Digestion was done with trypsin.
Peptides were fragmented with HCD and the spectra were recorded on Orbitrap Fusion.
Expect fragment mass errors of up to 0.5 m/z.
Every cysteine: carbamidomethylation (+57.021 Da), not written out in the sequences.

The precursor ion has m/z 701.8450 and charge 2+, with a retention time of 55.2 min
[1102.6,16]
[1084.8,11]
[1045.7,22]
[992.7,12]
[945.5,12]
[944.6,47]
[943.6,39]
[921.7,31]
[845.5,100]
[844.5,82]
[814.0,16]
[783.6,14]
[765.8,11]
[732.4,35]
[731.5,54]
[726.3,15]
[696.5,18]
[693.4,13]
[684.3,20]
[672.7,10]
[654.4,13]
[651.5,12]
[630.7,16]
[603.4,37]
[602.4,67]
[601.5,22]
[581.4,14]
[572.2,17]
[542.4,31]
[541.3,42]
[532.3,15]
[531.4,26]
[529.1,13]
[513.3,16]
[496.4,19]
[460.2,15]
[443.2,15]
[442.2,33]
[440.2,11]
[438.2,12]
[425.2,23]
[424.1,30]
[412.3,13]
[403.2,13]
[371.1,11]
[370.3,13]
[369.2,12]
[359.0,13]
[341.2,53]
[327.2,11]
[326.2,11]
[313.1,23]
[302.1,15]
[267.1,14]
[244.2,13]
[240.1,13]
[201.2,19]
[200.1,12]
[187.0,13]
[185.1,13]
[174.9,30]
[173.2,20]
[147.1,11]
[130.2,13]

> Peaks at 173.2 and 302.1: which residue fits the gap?
Observed 128.9, residue mass 129.0, matched to glutamate (E).

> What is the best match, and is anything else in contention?
DGEGTVIEAQLDR [very strong, 99%]

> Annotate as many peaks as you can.
844.5 = y7, 602.4 = y5, 731.5 = y6, 341.2 = b4-H2O, 541.3 = b6-H2O, 943.6 = y8, 442.2 = b5-H2O, 531.4 = y4, 173.2 = b2, 513.3 = y4-H2O, 302.1 = b3, 460.2 = b5, 654.4 = b7-H2O, 403.2 = y3